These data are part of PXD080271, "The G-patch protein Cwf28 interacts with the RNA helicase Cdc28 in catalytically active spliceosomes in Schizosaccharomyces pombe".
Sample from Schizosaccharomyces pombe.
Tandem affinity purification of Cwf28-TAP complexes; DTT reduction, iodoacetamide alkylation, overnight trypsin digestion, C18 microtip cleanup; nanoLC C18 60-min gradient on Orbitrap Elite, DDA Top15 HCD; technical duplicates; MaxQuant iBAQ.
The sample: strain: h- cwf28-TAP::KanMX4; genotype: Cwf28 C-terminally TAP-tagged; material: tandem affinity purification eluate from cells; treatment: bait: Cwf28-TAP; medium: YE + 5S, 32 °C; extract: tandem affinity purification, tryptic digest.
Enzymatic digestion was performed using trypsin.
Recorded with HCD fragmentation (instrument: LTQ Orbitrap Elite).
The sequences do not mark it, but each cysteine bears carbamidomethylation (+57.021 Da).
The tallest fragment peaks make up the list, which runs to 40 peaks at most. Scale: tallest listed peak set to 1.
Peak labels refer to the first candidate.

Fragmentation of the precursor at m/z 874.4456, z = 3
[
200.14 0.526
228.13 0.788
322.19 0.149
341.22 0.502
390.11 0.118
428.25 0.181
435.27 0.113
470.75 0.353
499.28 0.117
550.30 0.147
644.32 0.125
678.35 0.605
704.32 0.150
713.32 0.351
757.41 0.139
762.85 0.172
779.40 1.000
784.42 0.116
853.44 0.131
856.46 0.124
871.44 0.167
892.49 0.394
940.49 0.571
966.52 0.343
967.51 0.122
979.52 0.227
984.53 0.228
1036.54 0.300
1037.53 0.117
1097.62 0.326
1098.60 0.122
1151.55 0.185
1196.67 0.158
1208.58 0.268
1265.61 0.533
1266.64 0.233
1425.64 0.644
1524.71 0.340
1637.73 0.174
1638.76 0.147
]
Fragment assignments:
a2	200.14
b2	228.13
y2	322.19
b3	341.22
internal CGGD	390.11
b4	428.25
y3	435.27
b5	499.28
y4	550.30
y6	678.35
y14-H2O++	704.32
y14++	713.32
y15++	762.85
y7	779.40
b8	784.42
b9-H2O	853.44
b9	871.44
y8	892.49
b10-H2O	966.52
b10-NH3	967.51
y9	979.52
b10	984.53
y10	1036.54
b11	1097.62
y11	1151.55
b12	1196.67
y12	1208.58
y13	1265.61
y14	1425.64
y15	1524.71
ID: NLISAGIDSIIVCGGDGSLTGADIFR
P(correct): 99%
Formula: C112H185N31O39S | Monoisotopic mass: 2620.3167 Da | Bond coverage: 20 of 25 | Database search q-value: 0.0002